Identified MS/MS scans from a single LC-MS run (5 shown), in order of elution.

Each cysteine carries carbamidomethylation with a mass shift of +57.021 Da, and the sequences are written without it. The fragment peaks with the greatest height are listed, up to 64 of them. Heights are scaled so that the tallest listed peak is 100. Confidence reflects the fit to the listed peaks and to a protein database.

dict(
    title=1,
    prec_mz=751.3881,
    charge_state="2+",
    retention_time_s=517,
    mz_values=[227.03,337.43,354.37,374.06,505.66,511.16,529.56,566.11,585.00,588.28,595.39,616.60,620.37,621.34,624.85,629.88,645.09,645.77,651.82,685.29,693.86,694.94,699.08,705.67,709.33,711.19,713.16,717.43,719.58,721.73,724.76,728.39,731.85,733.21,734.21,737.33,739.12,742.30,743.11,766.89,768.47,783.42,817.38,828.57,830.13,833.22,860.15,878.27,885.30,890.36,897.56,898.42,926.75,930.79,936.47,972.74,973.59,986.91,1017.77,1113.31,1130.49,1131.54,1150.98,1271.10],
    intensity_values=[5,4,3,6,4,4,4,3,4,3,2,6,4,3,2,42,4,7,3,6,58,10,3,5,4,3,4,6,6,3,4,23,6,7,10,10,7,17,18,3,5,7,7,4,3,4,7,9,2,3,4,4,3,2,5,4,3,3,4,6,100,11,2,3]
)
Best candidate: DKKPSELSGGEAQR
Confidence in the match: 90%
Mass error: +5.6 ppm | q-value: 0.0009 | Residues the ladder does not order: P4-E6, L7-S8, G9-E11, A12-R14
Ions assigned: y11 (1130.49), y13 2+ (693.86), y12 2+ (629.88), p-H2O 2+ (742.30), y11 isotope (1131.54), y8 (817.38), b6 (685.29), y3 (374.06), b2-NH3 (227.03), b8 (885.30)

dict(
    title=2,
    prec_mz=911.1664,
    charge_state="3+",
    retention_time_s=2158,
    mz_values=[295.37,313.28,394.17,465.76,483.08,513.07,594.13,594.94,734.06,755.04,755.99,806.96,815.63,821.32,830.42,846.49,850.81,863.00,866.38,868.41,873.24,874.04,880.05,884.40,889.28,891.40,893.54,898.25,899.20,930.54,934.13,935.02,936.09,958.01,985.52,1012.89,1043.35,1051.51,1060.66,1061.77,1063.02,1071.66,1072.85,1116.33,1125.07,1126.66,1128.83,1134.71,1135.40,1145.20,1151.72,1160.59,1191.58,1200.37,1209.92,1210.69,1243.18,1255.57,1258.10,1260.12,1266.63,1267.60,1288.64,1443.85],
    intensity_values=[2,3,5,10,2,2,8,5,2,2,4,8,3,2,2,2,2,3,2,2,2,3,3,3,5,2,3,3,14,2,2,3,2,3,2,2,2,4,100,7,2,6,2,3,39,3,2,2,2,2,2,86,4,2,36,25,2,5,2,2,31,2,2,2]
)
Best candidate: QAIVAEPSGALSVSALEQYKDEIKGK
Confidence in the match: 90%
Mass error: +12.2 ppm | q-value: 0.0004 | Residues the ladder does not order: Q1-A2, P7-V13, S14-Y19, K20-K26
Ions assigned: y20 2+ (1060.66), y22 2+ (1160.59), y21 2+ (1125.07), y23 2+ (1209.92), y24 2+ (1266.63), b6-H2O (594.13), b4-H2O (394.17), b3 (313.28), b19 2+ (958.01), y13 2+ (755.04)

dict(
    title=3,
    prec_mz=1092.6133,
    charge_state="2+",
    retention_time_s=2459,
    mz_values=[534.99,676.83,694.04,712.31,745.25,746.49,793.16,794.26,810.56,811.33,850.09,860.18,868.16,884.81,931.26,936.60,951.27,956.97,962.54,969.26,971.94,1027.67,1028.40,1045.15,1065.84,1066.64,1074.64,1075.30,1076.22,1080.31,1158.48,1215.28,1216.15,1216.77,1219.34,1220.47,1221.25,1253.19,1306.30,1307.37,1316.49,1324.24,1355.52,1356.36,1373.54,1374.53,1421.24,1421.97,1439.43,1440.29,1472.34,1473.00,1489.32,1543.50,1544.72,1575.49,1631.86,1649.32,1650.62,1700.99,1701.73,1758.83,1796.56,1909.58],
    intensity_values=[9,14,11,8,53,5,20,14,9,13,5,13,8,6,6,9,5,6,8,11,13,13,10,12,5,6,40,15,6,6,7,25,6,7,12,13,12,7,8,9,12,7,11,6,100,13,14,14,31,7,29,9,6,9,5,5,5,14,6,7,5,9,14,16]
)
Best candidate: QIALGGTAVGTGLNADPIFIQK
Confidence in the match: 99%
Mass error: +7.8 ppm | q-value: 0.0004 | Residues the ladder does not order: Q1-I2, G6-T7, P17-I18, Q21-K22
Ions assigned: y13 (1373.54), y6 (745.25), b16 (1439.43), y14 (1472.34), y11 (1215.28), b9-H2O (793.16), b20 (1909.58), b19 (1796.56), y20 2+ (971.94), y13 isotope (1374.53), y7 (860.18), b9 (811.33), y9 (1045.15), y12 (1316.49), b11 (969.26), y13-H2O (1355.52), b8-H2O (694.04), y21 2+ or y9-NH3 (1028.40), y18 (1758.83), b15-NH3 (1307.37), y19 2+ (936.60), y4 (534.99), y15 (1543.50), b8 (712.31), b10 (868.16), b15-H2O (1306.30), y10 (1158.48), b15 (1324.24), b14 (1253.19), b16 isotope (1440.29), y8 (931.26), y11 isotope (1216.15), b11-H2O (951.27), y17 (1701.73), b10-H2O (850.09)

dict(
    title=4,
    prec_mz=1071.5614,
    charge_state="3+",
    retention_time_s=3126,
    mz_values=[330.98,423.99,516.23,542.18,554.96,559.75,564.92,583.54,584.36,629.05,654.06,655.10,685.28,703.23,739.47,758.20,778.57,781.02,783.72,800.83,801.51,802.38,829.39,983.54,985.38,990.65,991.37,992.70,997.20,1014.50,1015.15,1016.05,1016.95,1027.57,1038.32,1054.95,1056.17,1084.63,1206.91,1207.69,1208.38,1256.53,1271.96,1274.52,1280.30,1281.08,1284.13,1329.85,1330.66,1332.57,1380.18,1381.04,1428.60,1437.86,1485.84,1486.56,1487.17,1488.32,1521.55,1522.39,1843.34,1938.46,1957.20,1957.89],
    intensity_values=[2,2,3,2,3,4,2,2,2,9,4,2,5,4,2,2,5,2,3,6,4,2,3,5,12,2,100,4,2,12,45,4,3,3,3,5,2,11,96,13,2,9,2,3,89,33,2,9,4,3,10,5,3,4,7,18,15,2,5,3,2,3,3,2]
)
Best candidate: VAAPDTVFPFGQAENIWLPNATDIENKVR
Confidence in the match: 99%
Mass error: +10.0 ppm | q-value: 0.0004 | Residues the ladder does not order: V1-A2, P9-I16, P19-E25, N26-R29
Ions assigned: y26 3+ (991.37), y21 2+ (1206.91), y22 2+ (1280.30), y27 3+ (1015.15), y26 2+ (1486.56), y26-H2O 3+ (985.38), y24 2+ (1380.18), y11 2+ (629.05), y23 2+ (1329.85), y11 (1256.53), y13 2+ (778.57), y12 2+ (685.28), y25 2+ (1437.86), b8 (801.51), y4 (516.23), b18 (1957.20), b16 2+ (829.39), b8 isotope (802.38)

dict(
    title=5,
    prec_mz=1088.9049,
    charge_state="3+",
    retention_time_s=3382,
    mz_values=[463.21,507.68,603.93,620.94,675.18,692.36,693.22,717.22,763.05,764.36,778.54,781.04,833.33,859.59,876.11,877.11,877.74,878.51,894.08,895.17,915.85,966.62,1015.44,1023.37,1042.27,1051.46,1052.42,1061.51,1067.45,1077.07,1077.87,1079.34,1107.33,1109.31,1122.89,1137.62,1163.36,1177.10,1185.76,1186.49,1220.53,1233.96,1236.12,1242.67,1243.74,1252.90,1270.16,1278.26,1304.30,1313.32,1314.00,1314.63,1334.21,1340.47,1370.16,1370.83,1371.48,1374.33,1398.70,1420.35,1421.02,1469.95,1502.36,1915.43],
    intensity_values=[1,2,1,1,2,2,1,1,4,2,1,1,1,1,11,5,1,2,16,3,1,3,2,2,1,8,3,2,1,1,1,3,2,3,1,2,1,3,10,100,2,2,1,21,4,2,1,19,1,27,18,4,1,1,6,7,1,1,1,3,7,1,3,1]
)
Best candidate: M[+15.9949]NYTIAALPGDGIGPEIM[+15.9949]ESGLTLLETIGKK
Confidence in the match: 90%
Mass error: +7.9 ppm | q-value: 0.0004 | Residues the ladder does not order: M1-N2, A7-L8, P9-G10, G12-I13, G14-L25, E26-K31
Ions assigned: y23 2+ (1186.49), y26 2+ (1313.32), y24 2+ or y12-NH3 (1242.67), y25 2+ (1278.26), y26 3+ (876.11), y20 2+ (1051.46), y28 2+ (1421.02), y27 2+ (1370.16), y18 2+ (966.62), y29 2+ (1502.36), y21 2+ (1109.31), y23-H2O 2+ (1177.10), y6 (675.18)

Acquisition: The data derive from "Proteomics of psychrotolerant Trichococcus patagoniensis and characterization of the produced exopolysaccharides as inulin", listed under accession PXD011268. The sample derives from Trichococcus patagoniensis. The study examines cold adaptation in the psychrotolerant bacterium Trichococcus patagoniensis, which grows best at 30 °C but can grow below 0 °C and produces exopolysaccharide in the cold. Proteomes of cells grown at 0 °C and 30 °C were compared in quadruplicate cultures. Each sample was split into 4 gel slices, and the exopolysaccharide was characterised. Cells lysed by French press; 40 µg protein run briefly on SDS gel, Coomassie stained, reduced and carbamidomethylated, cut into 4 slices, in-gel trypsin digestion; nanoLC–LTQ-Orbitrap XL MS/MS. Experimental condition: strain: DSM 18806T; material: cells; treatment: growth at 0 °C; extract: French press lysate, in-gel tryptic digest; fraction: gel slice c. The protease used was trypsin. Method used for fragmentation: CID. Fragment tolerance: 0.5 m/z.